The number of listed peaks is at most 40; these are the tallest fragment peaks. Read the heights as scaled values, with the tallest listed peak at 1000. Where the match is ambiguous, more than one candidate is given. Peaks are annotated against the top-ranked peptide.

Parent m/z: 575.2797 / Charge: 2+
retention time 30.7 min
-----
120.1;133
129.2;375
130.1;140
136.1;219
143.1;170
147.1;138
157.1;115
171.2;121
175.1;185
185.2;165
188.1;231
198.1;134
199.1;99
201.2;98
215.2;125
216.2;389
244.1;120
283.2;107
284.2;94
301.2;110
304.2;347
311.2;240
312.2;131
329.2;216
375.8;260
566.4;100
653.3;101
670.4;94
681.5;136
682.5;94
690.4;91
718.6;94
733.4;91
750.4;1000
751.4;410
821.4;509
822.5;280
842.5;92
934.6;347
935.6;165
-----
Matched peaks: 175.1: y1; 304.2: y2; 653.3: y5; 750.4: y6; 375.8: y6++; 821.4: y7; 934.6: y8; 216.2: b2; 329.2: b3; 157.1: y1-H2O; 733.4: y6-NH3; 198.1: b2-H2O; 311.2: b3-H2O; 188.1: a2; 301.2: a3; 120.1: imm. F; 751.4: y6 13C; 822.5: y7 13C; 935.6: y8 13C
Top candidate: NTLAPSFDER
Probability: 99%
Other possibilities: n/a
Modifications: none
Elemental formula: C49H76N14O18
Calculated monoisotopic mass: 1148.5462 Da
Error: -1.2 ppm
Explained intensity: 65%
Bonds covered: 6 of 9
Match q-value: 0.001
Order taken from the database: N1-T2, S6-D8

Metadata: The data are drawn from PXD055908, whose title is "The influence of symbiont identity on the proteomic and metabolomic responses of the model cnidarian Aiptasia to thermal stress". Organism: Exaiptasia diaphana. Experimental condition: material: host tissue fraction (symbionts removed). The protease here was trypsin. The spectra come from Orbitrap Fusion Lumos, and fragmentation was by HCD. Fragments were measured at unit resolution, so match them within 0.5 m/z.